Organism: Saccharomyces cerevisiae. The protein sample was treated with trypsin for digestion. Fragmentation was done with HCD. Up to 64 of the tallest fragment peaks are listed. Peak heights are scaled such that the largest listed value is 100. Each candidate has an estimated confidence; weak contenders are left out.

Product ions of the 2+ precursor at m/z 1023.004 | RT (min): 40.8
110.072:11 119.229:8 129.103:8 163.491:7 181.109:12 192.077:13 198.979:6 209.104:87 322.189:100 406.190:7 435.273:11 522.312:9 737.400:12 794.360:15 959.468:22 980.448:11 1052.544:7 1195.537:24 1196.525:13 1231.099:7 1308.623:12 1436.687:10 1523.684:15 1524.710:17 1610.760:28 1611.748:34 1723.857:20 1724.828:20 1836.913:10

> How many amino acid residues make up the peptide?
Length: 17 residues.

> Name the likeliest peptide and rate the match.
AHLISSQLSQWNYNNNR (99%)

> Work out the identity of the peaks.
110.072 is Imm-H, 181.109 is a2, 209.104 is b2, 322.189 is b3, 435.273 is b4, 522.312 is b5, 737.400 is b7, 794.360 is y6, 980.448 is y7, 1195.537 is y9, 1308.623 is y10, 1436.687 is y11, 1523.684 is y12, 1610.760 is y13, 1723.857 is y14, 1836.913 is y15

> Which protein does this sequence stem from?
Mitofusin FZO1 (FZO1, P38297), residues 80 to 96.

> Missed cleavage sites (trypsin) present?
No missed cleavages.

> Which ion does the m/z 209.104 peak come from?
m/z 209.104: b2, the first 2 residues (AH), charge 1+.

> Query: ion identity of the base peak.
m/z: 322.189 | Ion: b3 | Description: the first 3 residues (AHL), charge 1+